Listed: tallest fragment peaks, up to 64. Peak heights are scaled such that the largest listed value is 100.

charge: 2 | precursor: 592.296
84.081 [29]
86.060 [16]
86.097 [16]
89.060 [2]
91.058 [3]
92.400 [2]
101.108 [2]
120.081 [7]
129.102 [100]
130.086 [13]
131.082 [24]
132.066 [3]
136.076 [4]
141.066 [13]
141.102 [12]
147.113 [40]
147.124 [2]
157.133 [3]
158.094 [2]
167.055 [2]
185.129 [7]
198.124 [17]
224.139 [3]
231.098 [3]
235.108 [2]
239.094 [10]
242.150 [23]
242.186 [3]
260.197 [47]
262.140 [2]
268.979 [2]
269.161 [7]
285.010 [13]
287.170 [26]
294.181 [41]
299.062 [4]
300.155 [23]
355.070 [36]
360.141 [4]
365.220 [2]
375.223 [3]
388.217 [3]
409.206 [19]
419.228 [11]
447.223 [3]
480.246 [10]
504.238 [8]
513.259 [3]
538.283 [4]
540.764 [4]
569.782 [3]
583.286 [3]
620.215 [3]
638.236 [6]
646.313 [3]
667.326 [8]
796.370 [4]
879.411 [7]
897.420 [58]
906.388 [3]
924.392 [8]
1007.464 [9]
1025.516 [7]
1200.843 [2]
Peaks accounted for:
147.11 → y1
260.20 → y2
375.22 → y3
538.28 → y4
667.33 → y5
796.37 → y6
897.42 → y7
1025.52 → y8
513.26 → y8++
287.17 → b2
388.22 → b3
646.31 → b5
924.39 → b7
129.10 → y1-H2O
130.09 → y1-NH3
242.19 → y2-H2O
879.41 → y7-H2O
269.16 → b2-H2O
906.39 → b7-H2O
131.08 → a1
583.29 → precursor-H2O++
360.14 → TEE internal
84.08 → K-NH3 immonium
86.10 → L/I immonium
101.11 → K immonium
136.08 → Y immonium
Candidate: [Carbamidomethyl]-TKTEEYDLK (moderate, 80%)

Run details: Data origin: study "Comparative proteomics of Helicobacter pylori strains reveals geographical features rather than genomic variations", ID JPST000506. Recorded for this sample: organism: Helicobacter pylori. The protease used was trypsin.